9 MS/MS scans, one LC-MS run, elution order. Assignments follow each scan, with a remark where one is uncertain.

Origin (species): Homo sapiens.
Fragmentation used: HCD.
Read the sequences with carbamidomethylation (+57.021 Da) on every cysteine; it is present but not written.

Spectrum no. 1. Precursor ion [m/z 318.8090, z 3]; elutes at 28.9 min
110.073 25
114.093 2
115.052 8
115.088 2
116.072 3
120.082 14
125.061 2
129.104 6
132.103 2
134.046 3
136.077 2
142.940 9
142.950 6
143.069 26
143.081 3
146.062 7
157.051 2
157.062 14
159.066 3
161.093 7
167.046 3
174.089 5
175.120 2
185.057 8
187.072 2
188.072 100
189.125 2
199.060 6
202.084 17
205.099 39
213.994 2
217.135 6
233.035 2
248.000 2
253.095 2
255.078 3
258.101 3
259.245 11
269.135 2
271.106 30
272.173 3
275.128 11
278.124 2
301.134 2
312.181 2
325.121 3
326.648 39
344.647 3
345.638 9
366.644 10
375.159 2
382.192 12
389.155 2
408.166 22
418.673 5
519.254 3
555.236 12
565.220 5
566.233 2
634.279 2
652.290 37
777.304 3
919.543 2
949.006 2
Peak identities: 134.05 is y1, 271.11 is y2, 408.17 is y3, 555.24 is y4, 278.12 is y4 2+, 652.29 is y5, 326.65 is y5 2+, 253.10 is y2-H2O, 634.28 is y5-H2O, 375.16 is y6-NH3 2+, 418.67 is y7-NH3 2+, 161.09 is a2, 382.19 is internal-PFH, 519.25 is internal-PFHH, 110.07 is imm(H), 120.08 is imm(F)
Likeliest peptide: TSNPFHHD, probability 0.99
Molecular formula: C41H55N13O14; Share of listed intensity explained: 37%

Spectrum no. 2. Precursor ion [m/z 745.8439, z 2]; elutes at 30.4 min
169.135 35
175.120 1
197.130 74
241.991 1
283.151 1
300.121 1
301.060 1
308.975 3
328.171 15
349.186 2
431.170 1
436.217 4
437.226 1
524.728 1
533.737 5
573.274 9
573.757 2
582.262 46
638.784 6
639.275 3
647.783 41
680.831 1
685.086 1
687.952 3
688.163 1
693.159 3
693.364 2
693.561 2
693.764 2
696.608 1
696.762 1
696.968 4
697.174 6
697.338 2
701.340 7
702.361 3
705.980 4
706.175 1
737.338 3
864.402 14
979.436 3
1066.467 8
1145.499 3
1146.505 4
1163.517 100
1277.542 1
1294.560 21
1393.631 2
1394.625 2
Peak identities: 175.12 is y1, 349.19 is y3, 436.22 is y4, 573.27 is y5, 701.34 is y6, 864.40 is y7, 979.44 is y8, 1066.47 is y9, 533.74 is y9 2+, 1163.52 is y10, 582.26 is y10 2+, 1294.56 is y11, 647.78 is y11 2+, 1393.63 is y12, 197.13 is b2, 328.17 is b3, 524.73 is y9-H2O 2+, 1145.50 is y10-H2O, 1277.54 is y11-NH3, 638.78 is y11-H2O 2+, 639.28 is y11-NH3 2+, 169.14 is a2, 737.34 is precursor-NH3 2+, 300.12 is internal-PSD, 1146.51 is y10-H2O isotope, 1394.63 is y12 isotope
Likeliest peptide: PVMPSDYQHSSSR, probability 0.99
Molecular formula: C62H95N19O22S; Share of listed intensity explained: 90%

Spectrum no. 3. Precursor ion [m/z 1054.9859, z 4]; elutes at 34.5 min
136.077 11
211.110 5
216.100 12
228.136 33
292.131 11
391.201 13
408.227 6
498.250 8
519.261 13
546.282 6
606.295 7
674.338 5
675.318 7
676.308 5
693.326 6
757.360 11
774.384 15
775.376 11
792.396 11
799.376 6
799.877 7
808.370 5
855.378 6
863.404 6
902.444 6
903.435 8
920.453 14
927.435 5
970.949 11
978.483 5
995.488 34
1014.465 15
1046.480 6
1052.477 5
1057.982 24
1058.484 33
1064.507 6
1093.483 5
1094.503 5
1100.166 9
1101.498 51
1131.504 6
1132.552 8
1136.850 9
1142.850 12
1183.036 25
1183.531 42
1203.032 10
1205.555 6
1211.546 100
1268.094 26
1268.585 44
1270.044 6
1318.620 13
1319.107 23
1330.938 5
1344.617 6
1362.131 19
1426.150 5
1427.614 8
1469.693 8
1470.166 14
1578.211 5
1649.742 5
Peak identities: 546.28 is y4, 674.34 is y5, 995.49 is y8, 498.25 is y8 2+, 1132.55 is y9, 799.38 is y13 2+, 863.40 is y14 2+, 927.44 is y15 2+, 970.95 is y16 2+, 1014.47 is y17 2+, 1057.98 is y18 2+, 1101.50 is y19 2+, 1183.04 is y20 2+, 1211.55 is y21 2+, 1268.09 is y22 2+, 1318.62 is y23 2+, 1362.13 is y24 2+, 1426.15 is y25 2+, 228.14 is b2, 391.20 is b3, 519.26 is b4, 606.30 is b5, 693.33 is b6, 792.40 is b7, 920.45 is b8, 1064.51 is b10, 1203.03 is y21-NH3 2+, 211.11 is b2-NH3, 675.32 is b6-H2O, 676.31 is b6-NH3, 774.38 is b7-H2O, 775.38 is b7-NH3, 902.44 is b8-H2O, 903.44 is b8-NH3, 216.10 is internal-QS, 292.13 is internal-YQ, 136.08 is imm(Y), 799.88 is y13 2+ isotope, 1058.48 is y18 2+ isotope, 1183.53 is y20 2+ isotope, 1268.59 is y22 2+ isotope
Likeliest peptide: LNYQSSVQGSSQSQSTLGYSSSSQQSSQYHPSHQAHRY, probability 0.99
Molecular formula: C176H262N56O66; Share of listed intensity explained: 80%

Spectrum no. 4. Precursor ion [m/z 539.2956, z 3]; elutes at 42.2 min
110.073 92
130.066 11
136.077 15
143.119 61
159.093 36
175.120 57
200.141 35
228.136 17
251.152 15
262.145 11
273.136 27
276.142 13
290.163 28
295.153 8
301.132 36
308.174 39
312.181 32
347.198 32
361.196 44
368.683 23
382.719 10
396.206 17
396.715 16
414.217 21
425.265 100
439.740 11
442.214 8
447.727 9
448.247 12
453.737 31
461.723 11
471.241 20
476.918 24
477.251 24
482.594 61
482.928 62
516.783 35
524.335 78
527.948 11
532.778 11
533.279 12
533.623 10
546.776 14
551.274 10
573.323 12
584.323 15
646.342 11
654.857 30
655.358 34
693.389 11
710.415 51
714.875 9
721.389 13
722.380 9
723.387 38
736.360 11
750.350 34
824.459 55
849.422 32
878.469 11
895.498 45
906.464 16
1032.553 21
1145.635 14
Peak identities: 175.12 is y1, 312.18 is y2, 425.27 is y3, 524.34 is y4, 710.42 is y5, 824.46 is y6, 895.50 is y7, 448.25 is y7 2+, 1032.55 is y8, 516.78 is y8 2+, 1145.64 is y9, 573.32 is y9 2+, 654.86 is y10 2+, 723.39 is y11 2+, 482.59 is y11 3+, 308.17 is b3, 471.24 is b4, 584.32 is b5, 721.39 is b6, 361.20 is b6 2+, 396.72 is b7 2+, 906.46 is b8, 453.74 is b8 2+, 546.78 is b9 2+, 295.15 is y2-NH3, 693.39 is y5-NH3, 347.20 is y5-NH3 2+, 878.47 is y7-NH3, 439.74 is y7-NH3 2+, 646.34 is y10-NH3 2+, 714.88 is y11-NH3 2+, 290.16 is b3-H2O, 143.12 is a2, 533.62 is precursor-NH3 3+, 251.15 is internal-IH, 273.14 is internal-HY-CO, 301.13 is internal-HY, 414.22 is internal-IHY, 551.27 is internal-HYLH, 110.07 is imm(H), 136.08 is imm(Y), 159.09 is imm(W), 482.93 is y11 3+ isotope, 655.36 is y10 2+ isotope
Likeliest peptide: GIHYLHANWVLHR, probability 0.99
Molecular formula: C76H110N24O16; Share of listed intensity explained: 81%

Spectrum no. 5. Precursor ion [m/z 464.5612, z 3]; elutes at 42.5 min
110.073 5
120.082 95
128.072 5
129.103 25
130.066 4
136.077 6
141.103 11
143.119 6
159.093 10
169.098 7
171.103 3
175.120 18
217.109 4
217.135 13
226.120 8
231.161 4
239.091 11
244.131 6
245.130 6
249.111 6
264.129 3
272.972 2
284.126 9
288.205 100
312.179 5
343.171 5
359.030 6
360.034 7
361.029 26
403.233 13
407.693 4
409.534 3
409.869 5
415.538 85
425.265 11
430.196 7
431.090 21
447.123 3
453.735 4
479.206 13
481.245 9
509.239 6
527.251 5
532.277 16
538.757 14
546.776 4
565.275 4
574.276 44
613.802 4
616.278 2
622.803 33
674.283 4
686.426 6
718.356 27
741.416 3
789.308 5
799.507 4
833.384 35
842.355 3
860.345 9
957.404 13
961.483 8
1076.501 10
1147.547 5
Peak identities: 175.12 is y1, 288.21 is y2, 403.23 is y3, 532.28 is y4, 718.36 is y5, 833.38 is y6, 961.48 is y7, 481.25 is y7 2+, 1076.50 is y8, 538.76 is y8 2+, 1147.55 is y9, 574.28 is y9 2+, 622.80 is y10 2+, 415.54 is y10 3+, 245.13 is b2, 565.28 is y9-H2O 2+, 613.80 is y10-H2O 2+, 217.14 is a2, 141.10 is internal-PA-CO, 169.10 is internal-PA, 244.13 is internal-DK, 284.13 is internal-PAD, 430.20 is internal-ADKD, 527.25 is internal-PADKD, 120.08 is imm(F), 159.09 is imm(W)
Likeliest peptide: FPADKDWEDIR, probability 0.99
Molecular formula: C63H90N16O20; Share of listed intensity explained: 69%

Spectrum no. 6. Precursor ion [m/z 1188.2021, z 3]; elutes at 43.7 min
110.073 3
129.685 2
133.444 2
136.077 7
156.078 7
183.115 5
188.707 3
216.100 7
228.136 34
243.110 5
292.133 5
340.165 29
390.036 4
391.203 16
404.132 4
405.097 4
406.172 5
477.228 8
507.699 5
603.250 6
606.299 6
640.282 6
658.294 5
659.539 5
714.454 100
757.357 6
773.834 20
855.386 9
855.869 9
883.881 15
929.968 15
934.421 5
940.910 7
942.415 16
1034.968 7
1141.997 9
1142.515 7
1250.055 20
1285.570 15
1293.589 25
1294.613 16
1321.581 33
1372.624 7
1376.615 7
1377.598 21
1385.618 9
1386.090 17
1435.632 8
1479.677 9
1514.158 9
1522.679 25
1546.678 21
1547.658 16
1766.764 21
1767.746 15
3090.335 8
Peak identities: 156.08 is y1, 243.11 is y2, 340.17 is y3, 477.23 is y4, 640.28 is y5, 855.39 is y7, 942.42 is y8, 1285.57 is y11, 1372.62 is y12, 1546.68 is y14, 773.83 is y14 2+, 1766.76 is y16, 883.88 is y16 2+, 1142.00 is y21 2+, 1321.58 is y25 2+, 1386.09 is y26 2+, 1435.63 is y27 2+, 1522.68 is y29 2+, 228.14 is b2, 391.20 is b3, 606.30 is b5, 1377.60 is y26-NH3 2+, 1514.16 is y29-NH3 2+, 216.10 is internal-QS, 292.13 is internal-YQ, 406.17 is internal-NYQ, 110.07 is imm(H), 136.08 is imm(Y)
Likeliest peptide: LNYQSSVQ(deam)GSSQSQSTLGYSSSSQQSSQYHPSH, probability 0.45; LNYQSSVQGSSQSQSTLGYSSSSQQSSQYHPSH selected as M+1, probability 0.35; LNYQSSVQGSSQ(deam)SQSTLGYSSSSQQSSQYHPSH, probability 0.05; LNYQSSVQGSSQSQ(deam)STLGYSSSSQQSSQYHPSH, probability 0.05

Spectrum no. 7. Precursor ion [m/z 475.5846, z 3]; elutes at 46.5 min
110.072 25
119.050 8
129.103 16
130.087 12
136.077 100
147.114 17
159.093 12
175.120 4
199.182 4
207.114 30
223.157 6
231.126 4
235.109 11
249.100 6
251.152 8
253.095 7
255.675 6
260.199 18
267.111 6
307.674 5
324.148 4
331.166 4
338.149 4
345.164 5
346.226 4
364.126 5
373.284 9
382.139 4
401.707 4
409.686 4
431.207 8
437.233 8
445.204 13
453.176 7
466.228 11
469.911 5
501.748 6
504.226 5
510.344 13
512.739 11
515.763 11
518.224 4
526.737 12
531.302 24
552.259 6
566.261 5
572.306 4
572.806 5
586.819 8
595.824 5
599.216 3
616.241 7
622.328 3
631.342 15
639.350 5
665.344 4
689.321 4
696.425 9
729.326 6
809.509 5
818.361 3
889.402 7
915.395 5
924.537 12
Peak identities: 147.11 is y1, 260.20 is y2, 373.28 is y3, 510.34 is y4, 255.68 is y4 2+, 696.43 is y5, 809.51 is y6, 924.54 is y7, 531.30 is y8 2+, 595.82 is y9 2+, 631.34 is y10 2+, 235.11 is b2, 616.24 is b5, 729.33 is b6, 526.74 is b8 2+, 129.10 is y1-H2O, 130.09 is y1-NH3, 586.82 is y9-H2O 2+, 207.11 is a2, 469.91 is precursor-NH3 3+, 223.16 is internal-HI-CO, 249.10 is internal-EH-H2O, 251.15 is internal-HI, 253.10 is internal-HD, 267.11 is internal-EH, 324.15 is internal-WH, 338.15 is internal-AEH, 364.13 is internal-EHD-H2O, 382.14 is internal-EHD, 437.23 is internal-LWH, 453.18 is internal-AEHD, 552.26 is internal-HDLW, 110.07 is imm(H), 136.08 is imm(Y), 159.09 is imm(W)
Likeliest peptide: YAEHDLWHIIK, probability 0.99
Molecular formula: C68H97N17O17; Share of listed intensity explained: 74%

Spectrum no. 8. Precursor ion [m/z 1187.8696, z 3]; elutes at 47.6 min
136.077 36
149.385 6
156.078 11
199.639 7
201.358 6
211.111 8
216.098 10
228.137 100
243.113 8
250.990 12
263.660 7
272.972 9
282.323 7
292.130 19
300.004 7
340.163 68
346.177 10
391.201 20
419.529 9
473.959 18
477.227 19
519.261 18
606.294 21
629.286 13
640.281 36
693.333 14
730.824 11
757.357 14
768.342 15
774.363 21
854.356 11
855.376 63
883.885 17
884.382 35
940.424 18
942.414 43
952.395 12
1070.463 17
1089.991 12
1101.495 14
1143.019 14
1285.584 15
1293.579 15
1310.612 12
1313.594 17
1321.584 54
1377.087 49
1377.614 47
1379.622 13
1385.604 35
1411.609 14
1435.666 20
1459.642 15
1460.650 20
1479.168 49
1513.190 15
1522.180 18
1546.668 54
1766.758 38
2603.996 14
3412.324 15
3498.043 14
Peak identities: 156.08 is y1, 243.11 is y2, 340.16 is y3, 477.23 is y4, 640.28 is y5, 768.34 is y6, 855.38 is y7, 942.41 is y8, 1070.46 is y9, 1285.58 is y11, 1459.64 is y13, 1546.67 is y14, 1766.76 is y16, 883.89 is y16 2+, 940.42 is y17 2+, 1321.58 is y25 2+, 1385.60 is y26 2+, 1522.18 is y29 2+, 228.14 is b2, 391.20 is b3, 519.26 is b4, 606.29 is b5, 693.33 is b6, 1089.99 is y20-NH3 2+, 1377.09 is y26-NH3 2+, 1513.19 is y29-H2O 2+, 211.11 is b2-NH3, 216.10 is internal-QS, 292.13 is internal-YQ, 136.08 is imm(Y), 884.38 is y16 2+ isotope, 1460.65 is y13 isotope
Likeliest peptide: LNYQSSVQGSSQSQSTLGYSSSSQQSSQYHPSH, probability 0.99
Molecular formula: C147H221N45O59; Share of listed intensity explained: 68%

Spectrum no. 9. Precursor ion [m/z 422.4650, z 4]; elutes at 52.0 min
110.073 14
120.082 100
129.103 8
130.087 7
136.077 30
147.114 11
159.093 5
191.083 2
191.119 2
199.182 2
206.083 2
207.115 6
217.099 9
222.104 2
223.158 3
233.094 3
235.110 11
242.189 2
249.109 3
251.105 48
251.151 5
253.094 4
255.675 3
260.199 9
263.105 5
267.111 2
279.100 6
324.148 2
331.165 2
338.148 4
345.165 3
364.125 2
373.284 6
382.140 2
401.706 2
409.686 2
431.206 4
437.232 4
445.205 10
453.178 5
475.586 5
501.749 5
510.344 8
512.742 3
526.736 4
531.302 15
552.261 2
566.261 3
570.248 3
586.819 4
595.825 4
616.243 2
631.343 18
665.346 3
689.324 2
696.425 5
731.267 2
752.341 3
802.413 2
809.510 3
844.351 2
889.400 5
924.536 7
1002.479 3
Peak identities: 147.11 is y1, 260.20 is y2, 373.28 is y3, 510.34 is y4, 255.68 is y4 2+, 696.43 is y5, 809.51 is y6, 924.54 is y7, 531.30 is y8 2+, 595.83 is y9 2+, 631.34 is y10 2+, 475.59 is y11 3+, 263.11 is b2, 129.10 is y1-H2O, 130.09 is y1-NH3, 242.19 is y2-H2O, 586.82 is y9-H2O 2+, 235.11 is a2, 223.16 is internal-HI-CO, 251.11 is internal-DY-CO, 251.15 is internal-HI, 253.09 is internal-HD, 267.11 is internal-EH, 279.10 is internal-DY, 324.15 is internal-WH, 338.15 is internal-AEH, 364.13 is internal-EHD-H2O, 382.14 is internal-EHD, 437.23 is internal-LWH, 453.18 is internal-AEHD, 552.26 is internal-HDLW, 110.07 is imm(H), 120.08 is imm(F), 136.08 is imm(Y), 159.09 is imm(W)
Likeliest peptide: FDYAEHDLWHIIK, probability 0.99
Molecular formula: C81H111N19O21; Share of listed intensity explained: 79%